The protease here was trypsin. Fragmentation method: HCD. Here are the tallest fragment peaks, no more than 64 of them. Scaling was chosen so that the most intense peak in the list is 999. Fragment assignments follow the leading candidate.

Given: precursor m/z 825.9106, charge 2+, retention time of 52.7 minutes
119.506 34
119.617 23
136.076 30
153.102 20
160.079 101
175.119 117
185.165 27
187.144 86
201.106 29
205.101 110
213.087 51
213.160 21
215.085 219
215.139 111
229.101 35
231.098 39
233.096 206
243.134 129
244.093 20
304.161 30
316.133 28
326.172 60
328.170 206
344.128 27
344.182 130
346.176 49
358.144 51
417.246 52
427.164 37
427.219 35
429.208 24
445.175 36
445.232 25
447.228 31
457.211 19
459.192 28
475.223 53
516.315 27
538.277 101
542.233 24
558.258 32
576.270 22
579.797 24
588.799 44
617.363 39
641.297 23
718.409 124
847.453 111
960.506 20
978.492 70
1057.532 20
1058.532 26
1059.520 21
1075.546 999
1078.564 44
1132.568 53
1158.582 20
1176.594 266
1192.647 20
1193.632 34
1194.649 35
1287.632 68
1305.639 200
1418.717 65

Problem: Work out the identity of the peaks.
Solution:
mz,ion
175.119,y1+ +R
304.161,y2+ +E
417.246,y3+ +L
516.315,y4+ +V
617.363,y5+ +T
718.409,y6+ +T
847.453,y7+ +E
978.492,y8+ +M
1075.546,y9+ +P
538.277,y9++
1176.594,y10+ +T
588.799,y10++
1305.639,y11+ +E
1418.717,y12+ +I
233.096,b2+ +MT
346.176,b3+ +I
475.223,b4+ +E
576.270,b5+ +T
1057.532,y9-H2O+
1158.582,y10-H2O+
579.797,y10-H2O++
1287.632,y11-H2O+
215.085,b2-H2O+
328.170,b3-H2O+
457.211,b4-H2O+
558.258,b5-H2O+
205.101,a2+
447.228,a4+
185.165,int. VL-CO
187.144,int. TI-CO
201.106,int. PM-CO
213.087,int. ET-H2O
213.160,int. VL
215.139,int. TI
229.101,int. PM
231.098,int. ET
243.134,int. IE
326.172,int. TIE-H2O
344.182,int. TIE
358.144,int. PME
445.232,int. TIET
459.192,int. ETPM
1058.532,y9-H2O+ isotope

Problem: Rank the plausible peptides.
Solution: MTIETPMETTVLER (prob. 99%)

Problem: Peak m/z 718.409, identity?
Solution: m/z 718.409 is assigned as y6+, that is, the last 6 residues (TTVLER), charge 1+.

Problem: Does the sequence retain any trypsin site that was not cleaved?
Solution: No missed cleavages.

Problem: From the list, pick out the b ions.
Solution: b2, b3, b4 and b5.